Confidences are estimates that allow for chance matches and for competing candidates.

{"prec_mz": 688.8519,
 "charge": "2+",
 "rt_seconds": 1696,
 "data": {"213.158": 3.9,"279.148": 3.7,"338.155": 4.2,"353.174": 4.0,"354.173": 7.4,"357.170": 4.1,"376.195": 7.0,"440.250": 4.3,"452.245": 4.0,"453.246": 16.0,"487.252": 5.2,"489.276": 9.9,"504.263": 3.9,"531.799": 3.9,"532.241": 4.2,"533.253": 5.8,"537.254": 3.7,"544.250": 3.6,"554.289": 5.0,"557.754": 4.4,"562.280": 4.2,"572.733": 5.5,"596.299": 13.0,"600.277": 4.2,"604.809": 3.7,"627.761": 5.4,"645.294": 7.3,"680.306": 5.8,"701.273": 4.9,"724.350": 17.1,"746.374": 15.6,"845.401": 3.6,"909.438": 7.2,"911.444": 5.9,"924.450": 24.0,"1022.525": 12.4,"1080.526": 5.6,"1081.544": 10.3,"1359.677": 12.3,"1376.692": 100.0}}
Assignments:
279.15 → b3-18
354.17 → b4
453.25 → b5
504.26 → y4
544.25 → y5-17
554.29 → b6
596.30 → y11-17^2
604.81 → y11^2
724.35 → y6
924.45 → y8
1376.69 → prec
Match: PAQGVTVYGNWGK
Conf.: confident, 99%
Modifications: none
Theoretical neutral mass: 1375.6884 Da
Explained intensity: 52%
Protein match: TonB-dependent receptor (CCNA_01859, A0A0H3C8C8)
Taxon: Caulobacter vibrioides

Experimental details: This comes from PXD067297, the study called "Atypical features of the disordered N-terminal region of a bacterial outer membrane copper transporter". Taxon: Caulobacter vibrioides NA1000. Digestion was done with trypsin. Instrument = timsTOF Pro.